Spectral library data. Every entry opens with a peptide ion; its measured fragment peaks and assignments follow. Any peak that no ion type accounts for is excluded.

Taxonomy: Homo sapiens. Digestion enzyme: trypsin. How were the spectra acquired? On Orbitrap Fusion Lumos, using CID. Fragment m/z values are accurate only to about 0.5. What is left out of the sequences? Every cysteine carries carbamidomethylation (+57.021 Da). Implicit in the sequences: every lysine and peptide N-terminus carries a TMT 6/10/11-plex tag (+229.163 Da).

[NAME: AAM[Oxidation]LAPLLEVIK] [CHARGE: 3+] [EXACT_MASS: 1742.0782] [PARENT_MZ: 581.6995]
376.25|52 [y1]
377.26|6 [y1 13C]
457.32|10 [b7++]
489.38|50 [y2]
490.46|7 [y2 13C]
513.98|41 [b8++]
520.79|12 [y7++]
588.46|11 [y3]
612.89|4 [y9++]
627.88|100 [b10++]
684.49|80 [b11++]
703.42|22 [b5]
717.38|11 [y4]
913.65|7 [b7]
END
Estimated confidence: 0.99

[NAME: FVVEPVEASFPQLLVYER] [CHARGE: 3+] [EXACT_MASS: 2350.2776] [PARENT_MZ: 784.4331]
467.29|37 [y3]
468.26|6 [y3 13C]
509.57|39 [y8++]
515.28|26 [b7++]
550.82|27 [b8++]
566.36|17 [y4]
567.26|8 [y4 13C]
582.73|12 [y9++]
585.53|60 [b9-H2O++]
594.65|21 [b9++]
659.07|67 [b10-H2O++]
679.26|8 [y5]
704.37|22 [b4]
705.32|11 [b4 13C]
837.20|42 [b13++]
893.84|41 [b14++]
900.62|14 [b6]
901.58|10 [b6 13C]
942.93|25 [b15++]
1017.55|100 [y8]
1018.55|48 [y8 13C]
1024.79|13 [b16++]
1029.52|10 [b7]
1164.64|8 [y9]
1169.56|9 [b9-H2O]
1187.72|6 [b9]
1251.67|6 [y10]
1252.61|5 [y10 13C]
1334.65|17 [b10]
1335.62|8 [b10 13C]
END
Estimated confidence: 0.99

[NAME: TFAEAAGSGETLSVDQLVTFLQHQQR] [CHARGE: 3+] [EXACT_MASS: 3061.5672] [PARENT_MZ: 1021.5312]
431.12|31 [y3]
568.21|44 [y4]
678.36|39 [b4]
679.39|21 [b4 13C]
696.35|60 [y5]
699.37|23 [y11++]
749.39|35 [b5]
750.38|13 [b5 13C]
767.00|26 [b14-H2O++]
809.44|58 [y6]
810.51|27 [y6 13C]
820.49|69 [b6]
821.44|17 [b6 13C]
877.38|31 [b7]
944.97|33 [b17-H2O++]
954.48|68 [b17++]
956.58|34 [y7]
957.40|25 [y7 13C]
964.47|50 [b8]
965.47|28 [b8 13C]
1057.56|100 [y8]
1058.56|66 [y8 13C]
1122.25|15 [y20++]
1150.57|38 [b10]
1151.53|21 [b10 13C]
1156.64|71 [y9]
1193.39|28 [y22++]
1251.55|41 [b11]
1252.60|15 [b11 13C]
1257.97|14 [y23++]
1269.71|24 [y10]
1364.65|64 [b12]
1365.63|18 [b12 13C]
1397.63|13 [y11]
1445.21|39 [b25++]
1451.67|12 [b13]
1512.68|21 [y12]
1513.68|21 [y12 13C]
1532.77|18 [b14-H2O]
1665.78|25 [b15]
1666.72|15 [b15 13C]
END
Estimated confidence: 0.99